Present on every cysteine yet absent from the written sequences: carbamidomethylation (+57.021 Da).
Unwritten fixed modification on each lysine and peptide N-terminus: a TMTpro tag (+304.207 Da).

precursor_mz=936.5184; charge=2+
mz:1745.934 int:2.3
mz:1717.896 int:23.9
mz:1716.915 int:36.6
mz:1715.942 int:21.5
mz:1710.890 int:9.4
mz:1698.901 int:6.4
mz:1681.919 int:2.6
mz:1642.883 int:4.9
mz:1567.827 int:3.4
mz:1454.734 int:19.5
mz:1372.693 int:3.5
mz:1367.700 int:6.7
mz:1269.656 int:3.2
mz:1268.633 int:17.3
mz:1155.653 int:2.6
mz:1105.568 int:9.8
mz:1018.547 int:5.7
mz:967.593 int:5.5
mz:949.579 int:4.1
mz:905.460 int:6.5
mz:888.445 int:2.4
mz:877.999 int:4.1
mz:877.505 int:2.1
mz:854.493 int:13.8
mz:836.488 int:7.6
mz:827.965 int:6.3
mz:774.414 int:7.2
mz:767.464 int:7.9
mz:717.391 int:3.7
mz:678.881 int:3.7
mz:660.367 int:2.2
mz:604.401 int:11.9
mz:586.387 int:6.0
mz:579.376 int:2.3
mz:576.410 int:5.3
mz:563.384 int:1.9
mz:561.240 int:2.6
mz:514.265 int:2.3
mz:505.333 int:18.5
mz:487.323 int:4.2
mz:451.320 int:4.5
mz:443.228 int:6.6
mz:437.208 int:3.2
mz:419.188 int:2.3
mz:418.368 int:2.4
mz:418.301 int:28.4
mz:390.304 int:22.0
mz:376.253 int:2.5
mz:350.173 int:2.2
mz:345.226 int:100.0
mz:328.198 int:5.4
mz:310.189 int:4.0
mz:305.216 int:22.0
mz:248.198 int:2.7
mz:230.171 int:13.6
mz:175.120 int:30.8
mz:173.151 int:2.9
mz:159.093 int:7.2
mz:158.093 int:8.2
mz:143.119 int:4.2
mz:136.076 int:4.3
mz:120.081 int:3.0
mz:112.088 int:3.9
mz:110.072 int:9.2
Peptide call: ISVYSIMGGSIDGLR (very strong)
Share of listed intensity explained: 66%
Organism: Mus musculus
Measured neutral mass: 1871.022 Da
Order not fixed by the main ion series: S10-D12, G13-L14
Assigned peaks: Imm-R-NH3 at 112.09, Imm-Y at 136.08, y1-NH3 at 158.09, y1 at 175.12, tag ion at 305.22, y3-NH3 at 328.20, y3 at 345.23, int. SVY at 350.17, a1 at 390.30, b1 at 418.30, int. SVYS at 437.21, y4-NH3 at 443.23, b2-H2O at 487.32, b2 at 505.33, a3 at 576.41, b3-H2O at 586.39, b3 at 604.40, y6 at 660.37, y7 at 717.39, b4 at 767.46, y8 at 774.41, b5-H2O at 836.49, b5 at 854.49, y9 at 905.46, b6-H2O at 949.58, b6 at 967.59, y10 at 1018.55, y11 at 1105.57, b8 at 1155.65, y12 at 1268.63, y13 at 1367.70, y14 at 1454.73

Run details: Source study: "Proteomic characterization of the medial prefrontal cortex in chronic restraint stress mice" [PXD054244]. Species: Mus musculus. Recorded for this sample: material: medial prefrontal cortex. Proteins were subjected to digestion with trypsin. Instrument | Orbitrap Fusion Lumos.